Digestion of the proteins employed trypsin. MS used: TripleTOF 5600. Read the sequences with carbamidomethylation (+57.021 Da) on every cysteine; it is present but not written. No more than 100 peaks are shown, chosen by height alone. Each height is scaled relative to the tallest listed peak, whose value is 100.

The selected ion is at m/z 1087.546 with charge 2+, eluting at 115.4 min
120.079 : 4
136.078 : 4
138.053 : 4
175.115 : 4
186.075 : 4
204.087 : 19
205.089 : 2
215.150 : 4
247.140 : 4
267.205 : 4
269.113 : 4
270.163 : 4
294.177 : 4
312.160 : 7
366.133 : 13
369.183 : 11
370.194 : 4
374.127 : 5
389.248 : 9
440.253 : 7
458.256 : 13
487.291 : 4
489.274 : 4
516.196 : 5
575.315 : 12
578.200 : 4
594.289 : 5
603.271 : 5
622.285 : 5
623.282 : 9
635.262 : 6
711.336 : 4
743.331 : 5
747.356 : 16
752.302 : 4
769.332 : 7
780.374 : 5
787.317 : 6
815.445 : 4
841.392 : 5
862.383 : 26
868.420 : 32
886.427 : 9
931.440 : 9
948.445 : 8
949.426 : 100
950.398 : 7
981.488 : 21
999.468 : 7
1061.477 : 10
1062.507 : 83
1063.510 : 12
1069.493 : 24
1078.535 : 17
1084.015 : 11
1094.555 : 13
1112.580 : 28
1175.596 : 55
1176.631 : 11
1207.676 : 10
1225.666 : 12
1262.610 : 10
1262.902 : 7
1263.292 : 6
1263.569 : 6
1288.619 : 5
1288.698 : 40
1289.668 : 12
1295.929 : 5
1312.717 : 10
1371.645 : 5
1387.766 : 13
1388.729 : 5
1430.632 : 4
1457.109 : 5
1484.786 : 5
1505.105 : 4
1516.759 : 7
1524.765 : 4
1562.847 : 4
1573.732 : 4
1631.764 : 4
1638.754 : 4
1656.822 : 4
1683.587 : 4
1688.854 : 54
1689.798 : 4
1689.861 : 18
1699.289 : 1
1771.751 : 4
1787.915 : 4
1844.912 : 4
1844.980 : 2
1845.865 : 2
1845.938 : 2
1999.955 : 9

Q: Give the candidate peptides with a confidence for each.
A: ESLGVGDEVLLLSDGN[Deamidated]GELTR [strong, 95%]

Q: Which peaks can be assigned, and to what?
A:
ion	m/z
y9	949.426
y10	1062.507
y11	1175.596
y16	1688.854
y12	1288.698
b9-H2O	868.420
b11	1112.580
y8	862.383
b10-H2O	981.488
y16 M+1	1689.861
precursor-H2O²⁺	1078.535
y7	747.356
b11-H2O	1094.555
y13	1387.766
b12	1225.666
y10 M+1	1063.510
y5	575.315
b4-H2O	369.183
b12-H2O	1207.676
b13	1312.717
b20	1999.955
y3	389.248
b9	886.427
b3-H2O	312.160
b8-H2O	769.332
y14	1516.759
y17	1787.915
b17-H2O	1638.754
b17	1656.822
y18	1844.912

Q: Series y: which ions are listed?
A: y3, y5, y7, y8, y9, y10, y11, y12, y13, y14, y16, y17 and y18.

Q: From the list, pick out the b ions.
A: b9, b11, b12, b13, b17 and b20.

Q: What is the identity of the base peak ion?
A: The peak at m/z 949.426 is the ion y9, which here means the last 9 residues (SDGNGELTR), charge 1+.

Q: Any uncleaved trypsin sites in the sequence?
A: None.